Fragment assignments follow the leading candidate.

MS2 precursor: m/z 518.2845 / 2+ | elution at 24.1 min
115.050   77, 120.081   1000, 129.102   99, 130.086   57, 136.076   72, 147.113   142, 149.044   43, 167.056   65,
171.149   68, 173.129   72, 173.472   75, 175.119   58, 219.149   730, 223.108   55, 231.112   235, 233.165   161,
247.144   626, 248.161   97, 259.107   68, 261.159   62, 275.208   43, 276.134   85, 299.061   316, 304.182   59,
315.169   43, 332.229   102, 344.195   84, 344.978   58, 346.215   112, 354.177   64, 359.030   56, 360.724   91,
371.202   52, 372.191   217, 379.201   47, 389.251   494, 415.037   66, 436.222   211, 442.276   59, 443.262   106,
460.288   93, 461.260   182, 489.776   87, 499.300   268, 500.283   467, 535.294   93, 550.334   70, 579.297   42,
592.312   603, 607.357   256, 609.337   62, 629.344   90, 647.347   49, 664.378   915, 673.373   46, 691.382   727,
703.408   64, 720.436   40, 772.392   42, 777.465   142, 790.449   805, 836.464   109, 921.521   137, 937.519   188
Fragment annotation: y1 at 147.113 | y2 at 389.251 | y4 at 664.378 | y5 at 777.465 | b2 at 259.107 | b3 at 372.191 | y1-H2O at 129.102 | y1-NH3 at 130.086 | y3-H2O at 499.300 | y3-NH3 at 500.283 | y4-NH3 at 647.347 | b3-H2O at 354.177 | b6-H2O²⁺ at 436.222 | a2 at 231.112 | a3 at 344.195 | immonium F at 120.081
Candidates:
  [Gln->pyro-Glu]-QFLFQK[GG]K | 0.95
PTMs: cyclisation to pyroglutamate on the N-terminus and a diglycine remnant of ubiquitin on K6
Formula: C50H74N12O12
Calculated monoisotopic mass: 1034.5549 Da
Precursor mass error: -0.5 ppm
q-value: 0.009
Protein: SUMO-activating enzyme subunit 2 (Uba2, Q9Z1F9)
Location: 60-66
Taxon: Mus musculus
Order taken from the database: Q1-F2, F4-Q5
Likely co-fragmented peptide: VFVVGVGMTK [z=2] - b2 at 247.144 | y2 at 248.161 | y3 at 379.201 | y5 at 535.294 | y6 at 592.312 | y7 at 691.382 | y8 at 790.449 | y9 at 937.519

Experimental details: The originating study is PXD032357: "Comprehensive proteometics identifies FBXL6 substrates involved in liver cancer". The sample was obtained from Mus musculus. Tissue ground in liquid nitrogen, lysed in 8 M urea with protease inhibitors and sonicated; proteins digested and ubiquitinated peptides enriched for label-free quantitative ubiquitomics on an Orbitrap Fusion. Sample details: material: liver tissue; health: hepatocellular carcinoma. Digestion enzyme: trypsin. Peptides were fragmented with HCD and the spectra were recorded on Orbitrap Fusion.